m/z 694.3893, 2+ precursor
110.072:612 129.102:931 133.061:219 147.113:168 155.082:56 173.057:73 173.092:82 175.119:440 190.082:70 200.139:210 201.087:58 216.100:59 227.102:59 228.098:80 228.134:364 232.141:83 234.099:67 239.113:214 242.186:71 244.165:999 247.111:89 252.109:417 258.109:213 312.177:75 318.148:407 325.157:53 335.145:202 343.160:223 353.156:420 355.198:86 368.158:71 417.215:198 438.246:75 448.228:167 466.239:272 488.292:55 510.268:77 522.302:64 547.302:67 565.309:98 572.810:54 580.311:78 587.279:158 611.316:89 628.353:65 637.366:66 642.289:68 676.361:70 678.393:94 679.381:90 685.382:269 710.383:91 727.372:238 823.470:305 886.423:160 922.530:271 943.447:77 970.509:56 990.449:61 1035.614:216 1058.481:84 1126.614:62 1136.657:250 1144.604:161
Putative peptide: GGHTLVLVTHEPK (firm)
Modified residues: none | Elemental formula: C62H102N18O18 | Precursor error: +1.5 ppm | Bonds covered: 10 of 12 | Taxon: Myxococcus xanthus | Neutral mass: 1386.764 Da | Residues whose order the peaks leave open: H10-E11
Peak assignments: y1 at 147.113, y2 at 244.165, y4 at 510.268, y5 at 611.316, y6 at 710.383, y7 at 823.470, y8 at 922.530, y9 at 1035.614, y10 at 1136.657, y11^2 at 637.366, b3 at 252.109, b4 at 353.156, b5 at 466.239, b6 at 565.309, b7 at 678.393, b11 at 1144.604, b11^2 at 572.810, y1-H2O at 129.102, y3-H2O at 355.198, y11-H2O^2 at 628.353, b3-H2O at 234.099, b4-H2O at 335.145, b5-H2O at 448.228, b6-H2O at 547.302, b11-H2O at 1126.614, a5 at 438.246, prec-H2O^2 at 685.382, internal-EP at 227.102, internal-HT at 239.113, internal-THE at 368.158, Imm-H at 110.072

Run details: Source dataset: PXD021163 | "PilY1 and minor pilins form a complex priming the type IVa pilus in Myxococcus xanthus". The sample analysed here came from Myxococcus xanthus DK 1622. The sample: strain: DK1622 derivative. Protein cleavage by trypsin. Measurements were performed with Q Exactive as the instrument.